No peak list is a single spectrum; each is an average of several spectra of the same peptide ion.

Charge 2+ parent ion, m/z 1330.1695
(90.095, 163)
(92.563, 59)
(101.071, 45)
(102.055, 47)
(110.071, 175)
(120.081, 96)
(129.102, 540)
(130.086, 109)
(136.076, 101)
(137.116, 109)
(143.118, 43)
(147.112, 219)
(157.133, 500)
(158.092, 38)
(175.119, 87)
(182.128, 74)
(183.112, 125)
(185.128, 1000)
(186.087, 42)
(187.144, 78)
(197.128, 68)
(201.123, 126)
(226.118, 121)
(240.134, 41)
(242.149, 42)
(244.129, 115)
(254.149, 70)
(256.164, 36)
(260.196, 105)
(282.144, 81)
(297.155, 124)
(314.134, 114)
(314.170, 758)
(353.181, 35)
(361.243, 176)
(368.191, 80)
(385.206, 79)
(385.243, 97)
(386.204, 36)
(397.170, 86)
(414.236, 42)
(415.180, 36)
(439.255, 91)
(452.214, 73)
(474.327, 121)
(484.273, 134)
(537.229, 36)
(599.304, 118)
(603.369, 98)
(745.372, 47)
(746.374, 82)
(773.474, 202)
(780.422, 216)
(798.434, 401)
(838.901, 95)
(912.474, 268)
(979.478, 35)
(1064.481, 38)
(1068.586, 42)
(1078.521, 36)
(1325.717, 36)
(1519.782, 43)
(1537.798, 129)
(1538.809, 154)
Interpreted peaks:
mz,ion
147.112,y1
260.196,y2
361.243,y3
474.327,y4
603.369,y5
773.474,y7
185.128,b2
314.170,b3
484.273,b5
599.304,b6
798.434,b8
912.474,b9
129.102,y1-H2O
130.086,y1-NH3
780.422,b8-H2O
157.133,a2
158.092,int. AN-CO
186.087,int. AN
244.129,int. DK
386.204,int. ADKA
414.236,int. VADK
415.180,int. EVAD
102.055,imm E
Match: ALEVADKANPDMS[GG]AMVEGIELTLK (98%)
PTMs: a diglycine remnant of ubiquitin on S13
Calculated monoisotopic mass: 2658.3245 Da
From protein: Protein GrpE (grpE, P09372)
Order not fixed by the main ion series: A1-L2, V4-A5, K7-A8, P10-E17, G18-I19

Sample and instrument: The sample derives from Escherichia coli. Fragmentation mode: HCD.